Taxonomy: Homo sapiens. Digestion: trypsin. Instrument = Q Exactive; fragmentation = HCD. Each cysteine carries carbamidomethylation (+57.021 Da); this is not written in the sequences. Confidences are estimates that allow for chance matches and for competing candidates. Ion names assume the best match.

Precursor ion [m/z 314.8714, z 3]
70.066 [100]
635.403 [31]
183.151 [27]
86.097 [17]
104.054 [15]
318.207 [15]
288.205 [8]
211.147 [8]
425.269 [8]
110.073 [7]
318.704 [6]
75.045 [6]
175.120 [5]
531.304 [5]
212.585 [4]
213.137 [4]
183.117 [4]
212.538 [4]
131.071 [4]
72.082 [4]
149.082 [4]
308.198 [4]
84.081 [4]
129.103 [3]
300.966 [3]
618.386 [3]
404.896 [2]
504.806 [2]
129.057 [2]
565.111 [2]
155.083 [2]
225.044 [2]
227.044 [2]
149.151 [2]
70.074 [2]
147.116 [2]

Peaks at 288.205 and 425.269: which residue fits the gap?
The separation is 137.064, consistent with histidine (H) at residue mass 137.059.

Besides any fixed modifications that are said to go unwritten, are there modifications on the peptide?
No, none to report.

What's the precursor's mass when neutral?
941.592 Da. Working: subtract the proton mass 1.00728 from the m/z, then multiply by 3.

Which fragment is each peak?
70.066 = imm(P), 86.097 = imm(L/I), 110.073 = imm(H), 175.120 = y1, 183.151 = internal PL-CO, 211.147 = internal PL, 213.137 = y3(2+), 288.205 = y2, 308.198 = b3, 318.207 = y5(2+), 425.269 = y3, 618.386 = y5-NH3, 635.403 = y5

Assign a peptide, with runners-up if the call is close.
PPLPLHIR
Probability: 85%
Next best: anything else 15%

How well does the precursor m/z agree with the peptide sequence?
Using the theoretical m/z of 314.8676, one obtains an error of +12.0 ppm.

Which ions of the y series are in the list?
y1, y2, y3 and y5.